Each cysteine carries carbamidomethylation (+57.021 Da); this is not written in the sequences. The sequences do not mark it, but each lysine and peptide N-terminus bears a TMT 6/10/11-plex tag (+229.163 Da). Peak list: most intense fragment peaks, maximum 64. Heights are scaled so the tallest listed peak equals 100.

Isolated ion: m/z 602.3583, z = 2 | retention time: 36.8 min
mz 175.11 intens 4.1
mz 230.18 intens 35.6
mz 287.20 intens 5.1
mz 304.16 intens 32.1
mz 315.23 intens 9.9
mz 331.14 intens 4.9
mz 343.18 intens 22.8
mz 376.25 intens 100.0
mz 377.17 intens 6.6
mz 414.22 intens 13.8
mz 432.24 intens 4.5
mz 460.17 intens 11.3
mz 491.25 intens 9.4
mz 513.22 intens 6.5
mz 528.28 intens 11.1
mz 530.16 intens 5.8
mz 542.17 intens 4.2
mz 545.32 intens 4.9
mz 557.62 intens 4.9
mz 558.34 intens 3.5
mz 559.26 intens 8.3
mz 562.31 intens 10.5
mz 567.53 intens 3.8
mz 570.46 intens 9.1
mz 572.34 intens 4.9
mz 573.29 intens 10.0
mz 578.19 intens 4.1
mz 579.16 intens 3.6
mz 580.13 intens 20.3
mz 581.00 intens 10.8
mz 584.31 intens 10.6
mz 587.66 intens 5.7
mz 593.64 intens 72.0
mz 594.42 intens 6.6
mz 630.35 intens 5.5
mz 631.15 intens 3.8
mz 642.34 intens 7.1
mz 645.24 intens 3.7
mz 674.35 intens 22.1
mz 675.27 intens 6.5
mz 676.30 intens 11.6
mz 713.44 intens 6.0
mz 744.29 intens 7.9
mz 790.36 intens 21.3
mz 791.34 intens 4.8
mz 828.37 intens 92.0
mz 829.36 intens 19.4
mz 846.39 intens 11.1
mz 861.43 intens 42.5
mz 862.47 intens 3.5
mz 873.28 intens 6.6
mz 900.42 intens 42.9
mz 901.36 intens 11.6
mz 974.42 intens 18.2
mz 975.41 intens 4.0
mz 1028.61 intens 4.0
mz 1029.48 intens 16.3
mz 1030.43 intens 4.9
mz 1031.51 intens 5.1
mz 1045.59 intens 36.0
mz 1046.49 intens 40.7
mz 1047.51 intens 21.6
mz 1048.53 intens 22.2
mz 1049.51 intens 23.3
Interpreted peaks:
* 376.25 = y(1)
* 491.25 = y(2)
* 562.31 = y(3)
* 676.30 = y(4)
* 790.36 = y(5)
* 861.43 = y(6)
* 343.18 = b(1)
* 414.22 = b(2)
* 528.28 = b(3)
* 642.34 = b(4)
* 713.44 = b(5)
* 828.37 = b(6)
* 545.32 = y(3)-NH3
* 315.23 = a(1)
* 593.64 = precursor-H2O++
* 377.17 = y(1) 13C
* 791.34 = y(5) 13C
* 829.36 = b(6) 13C
* 862.47 = y(6) 13C
Peptide: LANNADK
Conf.: confident
Modifications: only the fixed ones; Formula: C46[13C]8H92N12[15N]2O16; Calculated monoisotopic mass: 1202.7025 Da; Error: -0.4 ppm; Bonds covered: 6 of 6; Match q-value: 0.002; Observed mass: 1202.702 Da; Residues the ladder does not order: none

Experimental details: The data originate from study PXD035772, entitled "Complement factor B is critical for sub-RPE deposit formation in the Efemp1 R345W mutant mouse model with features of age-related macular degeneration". In terms of species, the sample is from Mus musculus. Proteolysis was carried out with trypsin. The peptide ions were fragmented by CID; the mass spectrometer was Orbitrap Fusion Lumos. Fragment masses are of low resolution, good to about 0.5 m/z.